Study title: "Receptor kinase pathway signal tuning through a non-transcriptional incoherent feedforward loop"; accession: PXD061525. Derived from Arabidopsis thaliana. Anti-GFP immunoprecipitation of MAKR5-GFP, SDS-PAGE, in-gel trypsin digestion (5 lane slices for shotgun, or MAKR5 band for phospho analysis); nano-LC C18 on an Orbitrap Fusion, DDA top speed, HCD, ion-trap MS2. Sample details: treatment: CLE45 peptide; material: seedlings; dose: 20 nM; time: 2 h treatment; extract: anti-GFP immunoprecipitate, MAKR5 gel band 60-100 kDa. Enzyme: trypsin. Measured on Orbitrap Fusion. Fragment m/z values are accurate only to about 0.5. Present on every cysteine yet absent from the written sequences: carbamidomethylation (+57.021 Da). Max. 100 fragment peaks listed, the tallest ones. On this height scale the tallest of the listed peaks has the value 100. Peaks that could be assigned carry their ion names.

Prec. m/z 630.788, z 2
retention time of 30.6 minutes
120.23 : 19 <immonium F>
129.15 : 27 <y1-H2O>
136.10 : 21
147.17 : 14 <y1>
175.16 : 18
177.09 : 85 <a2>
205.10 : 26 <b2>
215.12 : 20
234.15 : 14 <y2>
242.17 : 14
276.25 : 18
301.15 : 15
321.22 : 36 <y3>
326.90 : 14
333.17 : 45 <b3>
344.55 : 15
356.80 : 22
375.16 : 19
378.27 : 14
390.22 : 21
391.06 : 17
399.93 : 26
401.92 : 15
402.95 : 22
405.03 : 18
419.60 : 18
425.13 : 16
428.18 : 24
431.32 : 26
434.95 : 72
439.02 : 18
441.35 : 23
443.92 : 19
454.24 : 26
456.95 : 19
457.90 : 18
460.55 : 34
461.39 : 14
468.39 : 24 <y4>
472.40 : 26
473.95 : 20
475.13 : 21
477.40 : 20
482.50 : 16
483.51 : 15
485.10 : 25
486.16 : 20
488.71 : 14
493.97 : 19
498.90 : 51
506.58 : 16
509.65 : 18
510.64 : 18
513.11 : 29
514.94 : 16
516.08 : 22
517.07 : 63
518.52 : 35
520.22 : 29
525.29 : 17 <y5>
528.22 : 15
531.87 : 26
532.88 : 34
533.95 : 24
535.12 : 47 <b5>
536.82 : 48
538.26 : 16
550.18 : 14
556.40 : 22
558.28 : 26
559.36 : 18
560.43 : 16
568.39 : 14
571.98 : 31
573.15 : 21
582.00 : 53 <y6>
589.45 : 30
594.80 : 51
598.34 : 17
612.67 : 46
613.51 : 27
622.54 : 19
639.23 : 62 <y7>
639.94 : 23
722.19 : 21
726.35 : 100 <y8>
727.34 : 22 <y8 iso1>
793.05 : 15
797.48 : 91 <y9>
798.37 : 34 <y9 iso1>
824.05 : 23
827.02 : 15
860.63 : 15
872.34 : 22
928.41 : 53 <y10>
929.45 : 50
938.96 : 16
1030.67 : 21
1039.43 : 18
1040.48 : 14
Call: GFQMASGGGFSSK (confidence 99%)
Molecular formula: C54H81N15O18S
Calculated mass: 1259.5605 Da
Backbone bonds with an ion: 11 of 12
Neutral mass: 1259.561 Da
Order taken from the database: G1-F2